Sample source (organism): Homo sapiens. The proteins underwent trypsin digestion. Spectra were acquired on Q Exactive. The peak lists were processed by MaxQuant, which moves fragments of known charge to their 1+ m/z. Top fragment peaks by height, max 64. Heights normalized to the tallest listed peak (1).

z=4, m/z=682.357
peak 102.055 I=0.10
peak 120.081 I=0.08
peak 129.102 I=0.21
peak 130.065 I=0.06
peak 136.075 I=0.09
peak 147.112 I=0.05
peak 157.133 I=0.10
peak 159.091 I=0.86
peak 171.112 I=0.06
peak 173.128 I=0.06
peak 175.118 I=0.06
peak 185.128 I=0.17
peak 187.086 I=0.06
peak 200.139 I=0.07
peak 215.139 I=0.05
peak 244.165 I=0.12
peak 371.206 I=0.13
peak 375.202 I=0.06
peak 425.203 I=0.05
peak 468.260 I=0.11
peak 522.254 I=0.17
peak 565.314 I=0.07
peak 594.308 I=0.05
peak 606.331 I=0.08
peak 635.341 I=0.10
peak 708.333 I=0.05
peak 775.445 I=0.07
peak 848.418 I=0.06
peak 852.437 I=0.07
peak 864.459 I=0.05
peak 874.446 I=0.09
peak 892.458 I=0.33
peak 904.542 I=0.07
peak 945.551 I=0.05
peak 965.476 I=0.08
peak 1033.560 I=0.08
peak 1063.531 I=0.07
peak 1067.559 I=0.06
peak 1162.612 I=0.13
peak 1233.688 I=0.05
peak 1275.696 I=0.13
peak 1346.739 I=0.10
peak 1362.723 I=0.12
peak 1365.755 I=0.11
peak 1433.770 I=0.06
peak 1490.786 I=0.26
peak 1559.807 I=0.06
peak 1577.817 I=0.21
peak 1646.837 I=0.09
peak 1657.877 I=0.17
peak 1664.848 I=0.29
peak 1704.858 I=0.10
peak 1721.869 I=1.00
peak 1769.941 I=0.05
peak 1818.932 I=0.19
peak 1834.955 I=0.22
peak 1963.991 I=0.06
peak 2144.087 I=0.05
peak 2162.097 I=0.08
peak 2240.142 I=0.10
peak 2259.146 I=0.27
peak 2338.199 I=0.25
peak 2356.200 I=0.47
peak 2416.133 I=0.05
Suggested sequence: IAWPPPTELGSSGSALEEGIKM[Oxidation]SKPK
Confidence in the match: near certain
Formula: C121H196N30O39S
Cleavages seen: 18 of 25
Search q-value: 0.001
Organism: Homo sapiens
Neutral mass: 2725.399 Da
Stretches of unproven order: I1-A2, P6-T7, E18-K21, M22-K24
Fragment matches: y17 at 1721.869; immonium W at 159.091; y23 at 2356.200; b8 at 892.458; y16 at 1664.848; y22 at 2259.146; y14 at 1490.786; y18 at 1834.955; y15 at 1577.817; y1-H2O at 129.102; b2 at 185.128; internal-PPPTE at 522.254; y17-CH4SO at 1657.877; b3 at 371.206; y10 at 1162.612; y11 at 1275.696; y2 at 244.165; b4 at 468.260; internal-PPPTEL at 635.341; immonium E at 102.055; a2 at 157.133; y17-NH3 at 1704.858; y12 at 1346.739; b8-H2O at 874.446; y16-H2O at 1646.837; y21 at 2162.097; y5 at 606.331; y9 at 1033.560; y17-H2O++ at 852.437; b5 at 565.314; internal-LG at 171.112; y15-H2O at 1559.807; y13 at 1433.770; y19 at 1963.991; a8 at 864.459; y1 at 147.112; y21-H2O at 2144.087; internal-PPTE at 425.203